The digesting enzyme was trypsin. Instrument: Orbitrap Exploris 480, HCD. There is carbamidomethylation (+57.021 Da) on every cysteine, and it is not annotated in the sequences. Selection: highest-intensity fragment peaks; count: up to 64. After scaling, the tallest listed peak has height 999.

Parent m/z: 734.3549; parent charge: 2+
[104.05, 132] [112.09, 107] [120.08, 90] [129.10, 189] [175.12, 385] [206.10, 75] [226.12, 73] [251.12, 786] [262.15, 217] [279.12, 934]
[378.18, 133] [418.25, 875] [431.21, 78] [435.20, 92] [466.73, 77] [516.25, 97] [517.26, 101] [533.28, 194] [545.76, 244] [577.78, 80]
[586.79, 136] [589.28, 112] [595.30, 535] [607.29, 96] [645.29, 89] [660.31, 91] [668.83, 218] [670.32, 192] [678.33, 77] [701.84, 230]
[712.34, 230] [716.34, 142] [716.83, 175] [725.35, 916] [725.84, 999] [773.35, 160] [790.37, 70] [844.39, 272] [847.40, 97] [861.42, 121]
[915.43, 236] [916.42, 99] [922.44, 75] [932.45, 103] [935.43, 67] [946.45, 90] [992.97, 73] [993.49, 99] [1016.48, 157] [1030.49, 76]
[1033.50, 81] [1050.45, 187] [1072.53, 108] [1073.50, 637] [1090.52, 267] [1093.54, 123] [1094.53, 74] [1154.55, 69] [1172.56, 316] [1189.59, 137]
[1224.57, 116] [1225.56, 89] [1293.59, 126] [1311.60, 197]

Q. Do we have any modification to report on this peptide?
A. Nope.

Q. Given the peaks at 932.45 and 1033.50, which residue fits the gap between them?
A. Gap: 101.05 | Match: threonine (T) | Residue mass: 101.05

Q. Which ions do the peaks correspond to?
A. immonium M = 104.05, immonium R-NH3 = 112.09, immonium F = 120.08, y1+ = 175.12, a2+ = 251.12, y2+ = 262.15, b2+ = 279.12, b3+ = 378.18, y3+ = 418.25, y7++ = 431.21, b4+ = 435.20, y8++ = 466.73, y4-NH3+ = 516.25, y9++ = 517.26, y4+ = 533.28, y10++ = 545.76, y11-NH3++ = 586.79, b6-H2O+ = 589.28, y11++ = 595.30, b6+ = 607.29, y5-NH3+ = 645.29, b7-H2O+ = 660.31, y12++ = 668.83, b7+ = 678.33, precursor-H2O++ = 725.35, precursor-NH3++ = 725.84, y6-NH3+ = 773.35, y6+ = 790.37, y7-NH3+ = 844.39, y7+ = 861.42, y8-NH3+ = 915.43, y8+ = 932.45, b9+ = 935.43, y9-NH3+ = 1016.48, y9+ = 1033.50, b10+ = 1050.45, y10-NH3+ = 1073.50, y10+ = 1090.52, y11-NH3+ = 1172.56, y11+ = 1189.59, b12+ = 1293.59

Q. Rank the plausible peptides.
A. MFVGTAAQEDRSR
Confidence: 99%

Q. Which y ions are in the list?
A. y1, y2, y3, y4, y6, y7, y8, y9, y10, y11 and y12.

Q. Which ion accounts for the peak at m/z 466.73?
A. m/z 466.73 is labelled y8++, which refers to the last 8 residues (AAQEDRSR), charge 2+.